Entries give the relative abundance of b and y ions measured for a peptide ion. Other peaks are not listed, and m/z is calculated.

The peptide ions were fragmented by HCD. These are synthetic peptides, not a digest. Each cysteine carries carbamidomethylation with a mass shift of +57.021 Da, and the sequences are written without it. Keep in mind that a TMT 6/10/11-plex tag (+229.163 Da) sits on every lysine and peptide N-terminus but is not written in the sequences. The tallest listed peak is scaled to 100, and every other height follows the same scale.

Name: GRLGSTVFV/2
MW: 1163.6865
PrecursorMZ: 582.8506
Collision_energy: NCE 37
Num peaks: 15
118.086 12 y1
265.155 100 y2
307.203 4 b4 2+
350.719 13 b5 2+
364.223 2 y3
401.243 80 b6 2+
443.293 8 b2
450.777 96 b7 2+
524.311 88 b8 2+
556.377 2 b3
700.430 3 b5
722.408 2 y7
801.478 25 b6
900.546 32 b7
1047.615 5 b8

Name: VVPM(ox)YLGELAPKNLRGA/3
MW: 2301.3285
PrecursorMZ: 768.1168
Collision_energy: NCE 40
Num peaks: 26
303.178 4 y3
329.239 100 b1
416.262 4 y4
428.307 96 b2
492.811 20 y7 2+
525.360 2 b3
528.330 10 y8 2+
530.305 4 y5
584.872 12 y9 2+
649.393 3 y10 2+
672.395 13 b4
677.904 6 y11 2+
734.446 6 y12 2+
815.978 5 y13 2+
835.459 6 b5
887.562 2 y6
938.022 2 y15 2+
984.615 25 y7
1005.564 2 b7
1055.652 12 y8
1134.607 1 b8
1168.736 7 y9
1297.779 3 y10
1354.800 13 y11
1467.885 4 y12
1630.948 1 y13

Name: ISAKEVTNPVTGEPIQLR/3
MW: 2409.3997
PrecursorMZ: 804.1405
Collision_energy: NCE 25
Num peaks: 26
175.119 10 y1
343.254 14 b1
429.794 3 b4 2+
494.316 10 b5 2+
543.850 38 b6 2+
555.319 10 y10 2+
594.374 24 b7 2+
626.398 34 y5
651.395 100 b8 2+
699.922 10 b9 2+
749.456 48 b10 2+
755.441 7 y6
799.980 31 b11 2+
812.462 21 y7
828.490 3 b12 2+
893.012 55 b13 2+
913.510 28 y8
955.549 3 y15 2+
998.080 7 b15 2+
1012.579 7 y9
1034.584 14 y17 2+
1062.109 3 b16 2+
1109.631 41 y10
1118.651 10 b17 2+
1223.674 10 y11
1301.783 7 b8

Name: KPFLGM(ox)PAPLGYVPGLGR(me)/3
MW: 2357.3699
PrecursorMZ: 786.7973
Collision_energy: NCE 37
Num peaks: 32
189.135 14 y1
246.156 3 y2
257.161 4 y5 2+
294.218 11 b1 2+
342.744 1 b2 2+
359.240 2 y3
388.227 1 y7 2+
416.278 20 b3 2+
472.820 24 b4 2+
501.331 95 b5 2+
513.314 56 y5
521.806 11 y10 2+
557.324 2 y11 2+
574.849 100 b6 2+
587.428 37 b1
605.851 1 y12 2+
612.383 14 y6
623.375 6 b7 2+
658.894 29 b8 2+
763.962 2 b10 2+
775.446 7 y7
792.473 2 b11 2+
831.549 3 b3
832.468 30 y8
944.633 4 b4
945.552 10 y9
1001.655 10 b5
1042.604 65 y10
1113.641 6 y11
1148.690 5 b6
1210.694 18 y12
1316.780 2 b8

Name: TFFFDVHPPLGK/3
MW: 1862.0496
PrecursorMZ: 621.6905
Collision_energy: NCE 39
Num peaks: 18
273.694 1 y3 2+
322.221 54 y4 2+
331.218 9 b1
370.747 100 y5 2+
376.276 7 y1
433.297 47 y2
439.276 2 y6 2+
478.286 12 b2
546.381 29 y3
562.292 3 b7 2+
610.819 1 b8 2+
625.355 15 b3
643.434 56 y4
740.487 44 y5
772.423 6 b4
887.450 88 b5
986.518 24 b6
1123.577 4 b7

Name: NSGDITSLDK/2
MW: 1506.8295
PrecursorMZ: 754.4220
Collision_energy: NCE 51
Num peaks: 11
344.213 42 b1
376.276 37 y1
431.245 15 b2
488.267 13 b3
491.303 6 y2
603.294 100 b4
604.387 2 y3
691.419 2 y4
716.378 6 b5
792.466 1 y5
817.425 3 b6

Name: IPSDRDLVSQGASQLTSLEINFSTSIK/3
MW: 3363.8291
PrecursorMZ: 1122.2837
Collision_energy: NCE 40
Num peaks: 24
343.254 90 b1
376.276 100 y1
457.251 15 b6 2+
489.360 39 y2
576.392 41 y3
642.366 20 b4
677.440 29 y4
699.383 12 b11 2+
734.901 11 b12 2+
764.472 48 y5
778.418 14 b13 2+
842.447 38 b14 2+
898.989 12 b15 2+
911.540 31 y6
913.494 8 b6
949.513 11 b16 2+
993.029 11 b17 2+
1025.583 37 y7
1026.578 21 b7
1114.092 15 b19 2+
1125.646 10 b8
1138.667 26 y8
1227.656 9 b21 2+
1267.710 11 y9